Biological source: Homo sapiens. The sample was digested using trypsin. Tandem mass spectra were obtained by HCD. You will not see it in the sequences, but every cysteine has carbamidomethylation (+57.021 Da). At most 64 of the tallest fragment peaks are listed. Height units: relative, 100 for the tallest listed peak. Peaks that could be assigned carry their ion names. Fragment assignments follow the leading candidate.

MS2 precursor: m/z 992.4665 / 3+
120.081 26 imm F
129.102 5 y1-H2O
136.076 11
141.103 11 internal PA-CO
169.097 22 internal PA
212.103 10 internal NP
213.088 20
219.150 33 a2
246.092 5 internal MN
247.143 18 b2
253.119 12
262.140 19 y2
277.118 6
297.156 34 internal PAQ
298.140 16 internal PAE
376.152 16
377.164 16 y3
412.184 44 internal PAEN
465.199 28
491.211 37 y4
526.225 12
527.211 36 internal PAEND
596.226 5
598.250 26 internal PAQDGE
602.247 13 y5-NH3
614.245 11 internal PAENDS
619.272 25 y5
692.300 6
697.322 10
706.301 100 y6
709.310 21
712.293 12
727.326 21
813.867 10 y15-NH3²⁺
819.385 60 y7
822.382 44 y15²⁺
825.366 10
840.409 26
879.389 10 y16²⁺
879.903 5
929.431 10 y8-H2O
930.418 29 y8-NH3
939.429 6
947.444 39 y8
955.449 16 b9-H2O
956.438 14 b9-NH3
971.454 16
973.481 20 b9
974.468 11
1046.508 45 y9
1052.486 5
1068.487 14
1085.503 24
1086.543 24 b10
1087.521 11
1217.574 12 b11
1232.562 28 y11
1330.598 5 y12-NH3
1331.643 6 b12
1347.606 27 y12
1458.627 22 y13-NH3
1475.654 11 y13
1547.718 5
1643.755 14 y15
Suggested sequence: FVPAENDSILMNPAQDGEVQLSQNDDK with an M+1 precursor, probability 90%
Calculated mass: 2973.3662 Da
Explained intensity: 75%
Order not fixed by the main ion series: F1-V2, P3-I9, P13-A14, G17-E18, D26-K27